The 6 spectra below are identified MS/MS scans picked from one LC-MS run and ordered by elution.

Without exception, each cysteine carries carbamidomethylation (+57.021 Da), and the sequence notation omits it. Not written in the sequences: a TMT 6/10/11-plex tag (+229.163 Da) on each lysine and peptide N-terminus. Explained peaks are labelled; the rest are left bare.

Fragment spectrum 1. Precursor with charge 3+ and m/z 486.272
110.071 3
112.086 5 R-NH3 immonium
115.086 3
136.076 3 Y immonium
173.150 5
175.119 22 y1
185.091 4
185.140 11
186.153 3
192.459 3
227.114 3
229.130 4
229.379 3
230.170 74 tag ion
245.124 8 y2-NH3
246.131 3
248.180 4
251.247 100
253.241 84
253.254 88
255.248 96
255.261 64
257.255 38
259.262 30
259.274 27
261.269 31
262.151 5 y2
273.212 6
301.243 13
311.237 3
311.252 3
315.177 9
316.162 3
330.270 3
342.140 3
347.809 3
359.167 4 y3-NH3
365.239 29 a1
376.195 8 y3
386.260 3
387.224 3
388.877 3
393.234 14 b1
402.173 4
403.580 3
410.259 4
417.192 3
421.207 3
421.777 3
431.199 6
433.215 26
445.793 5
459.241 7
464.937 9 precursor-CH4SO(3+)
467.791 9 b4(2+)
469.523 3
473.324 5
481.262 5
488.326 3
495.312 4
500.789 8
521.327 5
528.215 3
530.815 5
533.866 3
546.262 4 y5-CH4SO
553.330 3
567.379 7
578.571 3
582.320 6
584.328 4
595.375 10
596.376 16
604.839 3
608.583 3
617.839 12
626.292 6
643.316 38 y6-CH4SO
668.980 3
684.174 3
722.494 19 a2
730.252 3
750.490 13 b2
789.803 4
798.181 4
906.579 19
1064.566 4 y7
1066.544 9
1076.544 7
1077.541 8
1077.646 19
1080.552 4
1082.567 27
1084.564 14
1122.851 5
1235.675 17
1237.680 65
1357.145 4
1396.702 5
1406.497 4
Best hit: YKPSM[+15.9949]NSR - probable, 90%
PTMs: oxidation on M5
Molecular formula: C57[13C]8H107N15[15N]2O18S
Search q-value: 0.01
From protein: VWFD domain-containing protein (MGAL_10B075027, A0A8B6DL53)
Protein positions: 1025-1032
Precursor neutral mass: 1455.794 Da
Residues whose order the peaks leave open: P3-S4

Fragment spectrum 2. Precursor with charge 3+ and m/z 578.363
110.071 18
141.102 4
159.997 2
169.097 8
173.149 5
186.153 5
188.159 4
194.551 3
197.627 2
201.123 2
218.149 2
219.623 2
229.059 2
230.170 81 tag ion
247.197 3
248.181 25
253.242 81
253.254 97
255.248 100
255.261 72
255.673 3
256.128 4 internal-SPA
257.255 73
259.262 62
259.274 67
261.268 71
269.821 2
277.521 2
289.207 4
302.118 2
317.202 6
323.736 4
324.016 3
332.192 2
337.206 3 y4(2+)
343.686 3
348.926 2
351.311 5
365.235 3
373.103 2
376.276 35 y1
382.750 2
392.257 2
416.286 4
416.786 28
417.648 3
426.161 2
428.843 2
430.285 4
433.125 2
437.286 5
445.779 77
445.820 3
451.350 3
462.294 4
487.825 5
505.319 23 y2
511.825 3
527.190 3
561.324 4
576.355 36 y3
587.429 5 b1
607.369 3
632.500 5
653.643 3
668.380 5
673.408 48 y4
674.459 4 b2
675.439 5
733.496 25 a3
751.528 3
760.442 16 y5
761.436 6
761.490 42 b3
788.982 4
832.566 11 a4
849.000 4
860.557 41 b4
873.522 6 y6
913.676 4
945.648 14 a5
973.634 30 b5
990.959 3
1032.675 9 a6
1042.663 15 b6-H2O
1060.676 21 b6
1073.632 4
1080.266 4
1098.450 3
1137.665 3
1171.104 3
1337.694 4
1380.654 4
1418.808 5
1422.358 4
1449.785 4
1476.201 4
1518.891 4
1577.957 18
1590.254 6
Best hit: KSSVLSPAEK - confident, 99%
PTMs: only the fixed ones
Molecular formula: C69[13C]12H140N15[15N]3O22
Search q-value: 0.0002
From protein: Spastic paraplegia 7 (MGAL_10B017210, A0A8B6HIH4)
Protein positions: 577-586
Precursor neutral mass: 1732.067 Da
Residues whose order the peaks leave open: none

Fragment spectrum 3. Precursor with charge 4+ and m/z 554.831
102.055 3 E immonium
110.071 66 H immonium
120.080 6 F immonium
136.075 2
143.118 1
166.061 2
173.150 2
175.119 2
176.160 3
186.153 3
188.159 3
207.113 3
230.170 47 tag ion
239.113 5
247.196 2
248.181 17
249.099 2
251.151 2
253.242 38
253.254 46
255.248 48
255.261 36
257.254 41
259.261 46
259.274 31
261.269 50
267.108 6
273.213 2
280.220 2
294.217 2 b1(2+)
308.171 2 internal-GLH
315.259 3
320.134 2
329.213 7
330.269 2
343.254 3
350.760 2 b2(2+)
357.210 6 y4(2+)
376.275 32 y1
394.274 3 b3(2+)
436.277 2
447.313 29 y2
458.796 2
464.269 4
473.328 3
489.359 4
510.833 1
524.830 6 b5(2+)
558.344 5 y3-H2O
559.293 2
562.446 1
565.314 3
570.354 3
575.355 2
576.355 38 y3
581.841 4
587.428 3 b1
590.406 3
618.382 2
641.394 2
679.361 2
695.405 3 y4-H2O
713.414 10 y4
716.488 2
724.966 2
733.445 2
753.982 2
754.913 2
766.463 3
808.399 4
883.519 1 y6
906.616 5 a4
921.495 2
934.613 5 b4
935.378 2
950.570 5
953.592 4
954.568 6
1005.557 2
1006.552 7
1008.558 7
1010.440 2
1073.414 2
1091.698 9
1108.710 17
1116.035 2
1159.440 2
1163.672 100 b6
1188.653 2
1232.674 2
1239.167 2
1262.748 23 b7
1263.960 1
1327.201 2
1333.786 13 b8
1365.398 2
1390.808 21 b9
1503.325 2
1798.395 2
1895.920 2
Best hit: KISFNDVAGLHEAK - confident, 99%
PTMs: only the fixed ones
Molecular formula: C92[13C]12H169N22[15N]3O27
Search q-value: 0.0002
From protein: Spastic paraplegia 7 (MGAL_10B017210, A0A8B6HIH4)
Protein positions: 323-336
Precursor neutral mass: 2215.295 Da
Residues whose order the peaks leave open: none

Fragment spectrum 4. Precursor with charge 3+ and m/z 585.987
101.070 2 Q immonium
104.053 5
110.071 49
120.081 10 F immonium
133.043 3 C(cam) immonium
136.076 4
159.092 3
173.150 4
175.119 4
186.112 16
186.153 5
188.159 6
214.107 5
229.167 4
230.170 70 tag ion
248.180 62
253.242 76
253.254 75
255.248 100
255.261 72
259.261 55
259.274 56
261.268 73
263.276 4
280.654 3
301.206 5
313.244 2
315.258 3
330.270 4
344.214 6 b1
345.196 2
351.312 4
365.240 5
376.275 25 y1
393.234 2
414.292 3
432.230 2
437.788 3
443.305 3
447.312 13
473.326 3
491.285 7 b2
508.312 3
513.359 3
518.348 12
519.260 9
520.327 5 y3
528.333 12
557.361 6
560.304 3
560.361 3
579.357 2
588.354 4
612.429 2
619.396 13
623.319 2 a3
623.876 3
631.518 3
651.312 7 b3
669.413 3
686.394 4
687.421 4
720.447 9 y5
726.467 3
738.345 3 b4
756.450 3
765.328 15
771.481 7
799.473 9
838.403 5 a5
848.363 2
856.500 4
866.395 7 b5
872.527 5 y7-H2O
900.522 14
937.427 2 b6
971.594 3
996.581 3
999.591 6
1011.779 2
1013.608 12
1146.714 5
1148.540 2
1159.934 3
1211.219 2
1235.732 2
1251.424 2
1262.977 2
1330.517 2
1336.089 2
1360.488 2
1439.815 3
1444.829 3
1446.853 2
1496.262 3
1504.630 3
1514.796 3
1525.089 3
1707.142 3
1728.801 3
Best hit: NFCSQAVSLSGK - probable, 90%
PTMs: only the fixed ones
Molecular formula: C70[13C]8H128N18[15N]2O23S
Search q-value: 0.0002
From protein: Mitochondrial import receptor subunit TOM22 homolog (MGAL_10B005520, A0A8B6HEI8)
Protein positions: 22-33
Precursor neutral mass: 1754.939 Da
Residues whose order the peaks leave open: S8-L9, S10-G11

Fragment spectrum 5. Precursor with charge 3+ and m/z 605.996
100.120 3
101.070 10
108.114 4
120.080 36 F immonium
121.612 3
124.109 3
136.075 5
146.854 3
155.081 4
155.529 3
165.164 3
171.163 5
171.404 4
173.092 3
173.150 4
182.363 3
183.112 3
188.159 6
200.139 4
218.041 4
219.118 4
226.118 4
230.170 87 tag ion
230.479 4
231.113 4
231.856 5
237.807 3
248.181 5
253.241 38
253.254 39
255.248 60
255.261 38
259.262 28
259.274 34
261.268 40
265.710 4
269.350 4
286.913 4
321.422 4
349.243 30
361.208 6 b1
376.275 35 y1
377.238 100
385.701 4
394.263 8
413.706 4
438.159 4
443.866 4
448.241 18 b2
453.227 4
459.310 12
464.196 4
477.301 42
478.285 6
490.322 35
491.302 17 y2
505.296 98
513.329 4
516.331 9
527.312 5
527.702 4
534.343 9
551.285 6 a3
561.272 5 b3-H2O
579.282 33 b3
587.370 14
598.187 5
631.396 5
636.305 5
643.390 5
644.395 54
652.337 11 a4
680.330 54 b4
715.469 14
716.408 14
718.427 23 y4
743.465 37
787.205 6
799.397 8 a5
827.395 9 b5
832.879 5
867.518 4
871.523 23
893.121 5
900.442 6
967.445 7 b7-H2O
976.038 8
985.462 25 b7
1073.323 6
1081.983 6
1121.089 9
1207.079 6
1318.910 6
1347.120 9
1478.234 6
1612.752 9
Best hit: MSMTFTGILNDK - confident, 99%
PTMs: only the fixed ones
Molecular formula: C74[13C]8H136N16[15N]2O23S2
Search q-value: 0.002
From protein: Aminopeptidase (MGAL_10B019629, A0A8B6D196)
Protein positions: 171-182
Precursor neutral mass: 1814.966 Da
Residues whose order the peaks leave open: T6-G7, L9-N10

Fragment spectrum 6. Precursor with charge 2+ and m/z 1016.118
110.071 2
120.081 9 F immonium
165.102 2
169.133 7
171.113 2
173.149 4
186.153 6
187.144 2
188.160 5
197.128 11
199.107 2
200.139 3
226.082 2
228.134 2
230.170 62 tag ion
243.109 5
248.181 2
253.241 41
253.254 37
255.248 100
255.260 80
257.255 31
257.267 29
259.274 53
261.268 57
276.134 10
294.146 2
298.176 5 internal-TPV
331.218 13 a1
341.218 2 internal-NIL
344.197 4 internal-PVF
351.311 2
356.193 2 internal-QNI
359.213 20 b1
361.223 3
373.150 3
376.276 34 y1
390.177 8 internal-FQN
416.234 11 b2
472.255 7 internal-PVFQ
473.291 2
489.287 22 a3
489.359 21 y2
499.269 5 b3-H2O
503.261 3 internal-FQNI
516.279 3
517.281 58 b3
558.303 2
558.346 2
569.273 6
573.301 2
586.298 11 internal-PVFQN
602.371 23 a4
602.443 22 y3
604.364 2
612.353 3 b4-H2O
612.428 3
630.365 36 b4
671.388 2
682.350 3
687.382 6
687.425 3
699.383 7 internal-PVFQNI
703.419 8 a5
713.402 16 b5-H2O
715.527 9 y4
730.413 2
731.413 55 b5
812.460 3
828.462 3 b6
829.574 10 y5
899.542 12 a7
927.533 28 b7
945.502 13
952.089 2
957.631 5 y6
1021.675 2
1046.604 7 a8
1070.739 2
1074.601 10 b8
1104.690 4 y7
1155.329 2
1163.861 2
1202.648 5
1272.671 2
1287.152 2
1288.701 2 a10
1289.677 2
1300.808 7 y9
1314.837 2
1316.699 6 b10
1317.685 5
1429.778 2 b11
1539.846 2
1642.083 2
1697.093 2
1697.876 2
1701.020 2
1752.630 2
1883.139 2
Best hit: EGTITPVFQNILLK - confident, 99%
PTMs: only the fixed ones
Molecular formula: C89[13C]8H161N19[15N]2O25
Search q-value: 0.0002
From protein: alpha-L-fucosidase (MGAL_10B060485, A0A8B6HR56)
Protein positions: 588-601
Precursor neutral mass: 2030.221 Da
Residues whose order the peaks leave open: none

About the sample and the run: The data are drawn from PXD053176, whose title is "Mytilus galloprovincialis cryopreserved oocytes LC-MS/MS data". The biological source of the sample is Mytilus galloprovincialis. The sample: material: oocytes; multiplexed conditions: seawater control, DMSO 1.5 M, ethylene glycol 1.5 M, each cryoprotectant with flash freezing or monitored slow freezing; fraction: 7. Cleavage enzyme: trypsin. Measured on LTQ Orbitrap Elite.